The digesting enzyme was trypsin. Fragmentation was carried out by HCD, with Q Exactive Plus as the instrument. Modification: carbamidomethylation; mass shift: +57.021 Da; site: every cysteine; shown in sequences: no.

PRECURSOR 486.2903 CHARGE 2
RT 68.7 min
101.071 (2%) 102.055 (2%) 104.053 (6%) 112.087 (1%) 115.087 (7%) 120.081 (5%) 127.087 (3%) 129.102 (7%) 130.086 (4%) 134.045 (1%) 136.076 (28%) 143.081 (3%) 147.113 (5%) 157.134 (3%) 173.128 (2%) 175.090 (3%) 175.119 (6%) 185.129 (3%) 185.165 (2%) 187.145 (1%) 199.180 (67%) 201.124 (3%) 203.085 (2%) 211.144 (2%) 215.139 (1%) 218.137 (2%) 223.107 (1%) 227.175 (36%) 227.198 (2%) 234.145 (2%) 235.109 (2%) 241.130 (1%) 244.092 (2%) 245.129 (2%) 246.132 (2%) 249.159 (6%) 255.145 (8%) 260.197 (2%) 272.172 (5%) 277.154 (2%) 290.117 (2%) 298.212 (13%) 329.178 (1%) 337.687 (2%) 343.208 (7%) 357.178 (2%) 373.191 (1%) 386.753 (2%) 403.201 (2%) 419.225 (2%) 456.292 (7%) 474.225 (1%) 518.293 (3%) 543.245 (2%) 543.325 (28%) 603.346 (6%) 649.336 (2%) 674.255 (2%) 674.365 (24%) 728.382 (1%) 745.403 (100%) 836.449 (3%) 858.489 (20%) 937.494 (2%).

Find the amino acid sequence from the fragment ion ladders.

The precursor at m/z 486.2903 with charge 2+ has a neutral mass of 970.566 Da.

y ions in order from the C-terminus, measured from water plus a proton (19.018):
y1 175.119: +156.101 = R
y2 272.172: +97.053 = P
y3 343.208: +71.036 = A
y4 456.292: +113.084 = L/I
y5 543.325: +87.033 = S
y6 674.365: +131.040 = M
y7 745.403: +71.038 = A
y8 858.489: +113.086 = L/I
MH+ - last y ion: 113.08 = L/I

b ladder as read from the N-terminus, with a proton (1.007) as the base:
b2 227.175: +226.168 = a gap consistent with L/I + L/I
b3 298.212: +71.037 = A

The matched peptide is ILAMSLAPR, calculated mass 970.563 Da. The mass differences alone cannot distinguish L from I.

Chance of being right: 0.99
Fragment assignments: imm. M at 104.05, imm. R-NH3 at 112.09, internal LA-CO at 157.13, internal SL-CO at 173.13, internal AM-CO at 175.09, y1 at 175.12, internal LA at 185.13, a2 at 199.18, internal SL at 201.12, internal AM at 203.09, b2 at 227.18, y2-NH3 at 255.15, y2 at 272.17, internal AMS at 290.12, b3 at 298.21, y6++ at 337.69, y3 at 343.21, internal LAMS at 403.20, y4 at 456.29, y5 at 543.33, y6 at 674.37, y7-NH3 at 728.38, y7 at 745.40, y8 at 858.49